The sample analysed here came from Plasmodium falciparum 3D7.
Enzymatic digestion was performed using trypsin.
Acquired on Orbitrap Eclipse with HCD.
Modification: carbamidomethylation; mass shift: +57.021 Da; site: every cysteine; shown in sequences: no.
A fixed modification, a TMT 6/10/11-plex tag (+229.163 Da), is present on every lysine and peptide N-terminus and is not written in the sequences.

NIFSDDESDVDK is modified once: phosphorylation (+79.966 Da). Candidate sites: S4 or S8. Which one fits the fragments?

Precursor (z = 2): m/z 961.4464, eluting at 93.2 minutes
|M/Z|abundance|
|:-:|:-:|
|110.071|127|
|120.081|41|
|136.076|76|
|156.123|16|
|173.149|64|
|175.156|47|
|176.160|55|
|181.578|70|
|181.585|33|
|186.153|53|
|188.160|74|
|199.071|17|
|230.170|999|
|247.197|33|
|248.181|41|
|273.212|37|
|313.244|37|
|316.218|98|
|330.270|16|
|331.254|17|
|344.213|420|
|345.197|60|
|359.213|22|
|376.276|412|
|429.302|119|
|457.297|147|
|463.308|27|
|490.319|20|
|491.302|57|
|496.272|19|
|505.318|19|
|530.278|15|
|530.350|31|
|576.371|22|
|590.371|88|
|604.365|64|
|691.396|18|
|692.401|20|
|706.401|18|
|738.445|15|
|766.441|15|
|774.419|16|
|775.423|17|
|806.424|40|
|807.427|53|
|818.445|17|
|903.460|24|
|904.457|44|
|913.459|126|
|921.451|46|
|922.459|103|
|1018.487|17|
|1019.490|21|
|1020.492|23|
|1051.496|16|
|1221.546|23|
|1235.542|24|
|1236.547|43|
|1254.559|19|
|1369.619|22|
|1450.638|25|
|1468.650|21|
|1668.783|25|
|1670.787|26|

b4 at 691.396, b5 at 806.424 and b6 at 921.451: consistent with S8, not with S4. The modification sits at S8, so the peptide is NIFSDDES[Phospho]DVDK.

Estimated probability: 0.99
Peak annotations: 120.081 Imm-F, 230.170 whole tag, 316.218 a1, 344.213 b1, 376.276 y1, 429.302 a2, 457.297 b2, 491.302 y2, 576.371 a3, 590.371 y3, 604.365 b3, 691.396 b4, 774.419 y5-98, 806.424 b5, 903.460 y6-98, 921.451 b6, 1018.487 y7-98, 1019.490 y7-98+i, 1020.492 y7-98+2i